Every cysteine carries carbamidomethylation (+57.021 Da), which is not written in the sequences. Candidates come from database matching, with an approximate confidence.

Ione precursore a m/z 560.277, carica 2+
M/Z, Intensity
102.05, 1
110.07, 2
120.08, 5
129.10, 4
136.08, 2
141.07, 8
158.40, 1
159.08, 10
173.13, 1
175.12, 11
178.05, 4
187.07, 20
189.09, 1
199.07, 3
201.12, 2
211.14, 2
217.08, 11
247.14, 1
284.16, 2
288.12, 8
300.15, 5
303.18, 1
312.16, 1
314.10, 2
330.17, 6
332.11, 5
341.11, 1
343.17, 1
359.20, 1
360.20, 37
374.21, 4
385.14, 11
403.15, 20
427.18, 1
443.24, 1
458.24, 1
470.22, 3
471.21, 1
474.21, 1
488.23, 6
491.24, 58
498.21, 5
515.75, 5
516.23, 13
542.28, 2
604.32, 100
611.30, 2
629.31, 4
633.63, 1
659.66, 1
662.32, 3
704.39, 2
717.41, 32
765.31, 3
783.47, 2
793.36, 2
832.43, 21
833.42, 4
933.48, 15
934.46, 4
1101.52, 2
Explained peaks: 175.12 = y1+ +R, 303.18 = y2+ +Q, 360.20 = y3+ +G, 491.24 = y4+ +M, 604.32 = y5+ +L, 717.41 = y6+ +I, 359.20 = y6++, 832.43 = y7+ +D, 933.48 = y8+ +T, 187.07 = b2+ +AD, 288.12 = b3+ +T, 403.15 = b4+ +D, 516.23 = b5+ +I, 343.17 = y3-NH3+, 474.21 = y4-NH3+, 458.24 = y8-H2O++, 515.75 = y9-H2O++, 385.14 = b4-H2O+, 498.21 = b5-H2O+, 611.30 = b6-H2O+, 159.08 = a2+, 488.23 = a5+, 189.09 = internal DT-CO, 199.07 = internal DT-H2O, 217.08 = internal DT, 312.16 = internal TDI-H2O, 314.10 = internal DTD-H2O, 330.17 = internal TDI, 332.11 = internal DTD
First choice: ADTDILMGQR
Chance of being right: 99%
PTMs: none
Cleavages seen: 8 of 9
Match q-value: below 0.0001
Species: Escherichia coli
Precursor neutral mass: 1118.539 Da
Order taken from the database: A1-D2

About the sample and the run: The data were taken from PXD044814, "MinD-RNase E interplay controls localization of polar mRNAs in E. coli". The analysed material came from Escherichia coli. The sample: strain: chi1488 (minicell-producing); material: minicells (cell poles); extract: anti-GFP pull-down of MS2-GFP-bound RNA, on-bead tryptic digest. The peptides come from proteins digested with trypsin. Acquired on Q Exactive Plus. Multiply charged fragments may be listed at their singly charged m/z, since the data were charge-deconvoluted.